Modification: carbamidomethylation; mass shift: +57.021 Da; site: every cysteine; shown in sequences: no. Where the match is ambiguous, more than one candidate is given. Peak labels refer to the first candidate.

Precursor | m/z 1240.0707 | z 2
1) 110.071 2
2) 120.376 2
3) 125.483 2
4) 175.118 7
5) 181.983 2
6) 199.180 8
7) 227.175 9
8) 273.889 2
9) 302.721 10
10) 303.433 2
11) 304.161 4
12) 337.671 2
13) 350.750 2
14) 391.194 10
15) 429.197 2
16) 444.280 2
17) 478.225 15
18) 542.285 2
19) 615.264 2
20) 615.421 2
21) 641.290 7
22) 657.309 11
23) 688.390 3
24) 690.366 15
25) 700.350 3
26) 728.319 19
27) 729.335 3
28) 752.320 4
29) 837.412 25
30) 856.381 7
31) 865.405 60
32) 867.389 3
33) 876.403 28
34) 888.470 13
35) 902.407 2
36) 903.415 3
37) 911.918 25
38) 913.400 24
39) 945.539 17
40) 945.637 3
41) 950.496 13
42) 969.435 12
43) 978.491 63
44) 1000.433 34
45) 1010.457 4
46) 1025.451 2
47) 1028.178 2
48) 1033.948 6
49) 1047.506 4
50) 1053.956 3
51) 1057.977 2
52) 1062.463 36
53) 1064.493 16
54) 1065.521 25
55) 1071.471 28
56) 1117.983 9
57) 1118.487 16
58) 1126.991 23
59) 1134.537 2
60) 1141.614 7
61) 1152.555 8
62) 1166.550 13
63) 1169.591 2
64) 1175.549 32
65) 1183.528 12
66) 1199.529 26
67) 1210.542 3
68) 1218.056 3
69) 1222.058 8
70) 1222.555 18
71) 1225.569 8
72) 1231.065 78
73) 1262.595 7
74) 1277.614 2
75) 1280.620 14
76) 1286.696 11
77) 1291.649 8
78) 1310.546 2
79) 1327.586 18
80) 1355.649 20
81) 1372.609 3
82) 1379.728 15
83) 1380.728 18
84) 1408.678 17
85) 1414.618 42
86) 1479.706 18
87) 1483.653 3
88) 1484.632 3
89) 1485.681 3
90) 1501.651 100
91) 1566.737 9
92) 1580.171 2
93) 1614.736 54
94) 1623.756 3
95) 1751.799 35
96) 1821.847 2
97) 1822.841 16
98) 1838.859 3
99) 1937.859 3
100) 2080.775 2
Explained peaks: {"304.161": "y(2)", "391.194": "y(3)", "478.225": "y(4)", "641.290": "y(5)", "728.319": "y(6)", "856.381": "y(7)", "913.400": "y(8)", "1000.433": "y(9)", "1071.471": "y(10)", "1199.529": "y(11)", "1327.586": "y(12)", "1414.618": "y(13)", "1501.651": "y(14)", "1614.736": "y(15)", "1822.841": "y(17)", "911.918": "y(17)²⁺", "1937.859": "y(18)", "969.435": "y(18)²⁺", "1033.948": "y(19)²⁺", "1062.463": "y(20)²⁺", "1126.991": "y(21)²⁺", "1183.528": "y(22)²⁺", "227.175": "b(2)", "542.285": "b(5)", "657.309": "b(6)", "865.405": "b(8)", "978.491": "b(9)", "1065.521": "b(10)", "1152.555": "b(11)", "1280.620": "b(12)", "1408.678": "b(13)", "1479.706": "b(14)", "1566.737": "b(15)", "1623.756": "b(16)", "1838.859": "b(18)", "1166.550": "b(22)²⁺", "1483.653": "y(14)-H2O", "1484.632": "y(14)-NH3", "867.389": "y(16)-H2O²⁺", "1053.956": "y(20)-NH3²⁺", "1117.983": "y(21)-H2O²⁺", "1047.506": "b(10)-H2O", "1134.537": "b(11)-H2O", "1262.595": "b(12)-H2O", "199.180": "a(2)", "837.412": "a(8)", "950.496": "a(9)", "1231.065": "precursor-H2O²⁺", "429.197": "internal LEGE", "110.071": "imm. H", "1118.487": "y(21)-H2O²⁺+i"}
Likeliest peptide: LLEGEDAHLSSQQASGQSYSSRE
Reliability: 0.99
Mods: none; Calculated monoisotopic mass: 2478.1259 Da; Error: +0.4 ppm; Bond coverage: 21 of 22; Measured neutral mass: 2478.127 Da; Order taken from the database: A7-H8

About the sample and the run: Taxonomy: Homo sapiens. Experimental condition: material: saliva; clinical group: healthy; fraction: 8. Fragmented by HCD.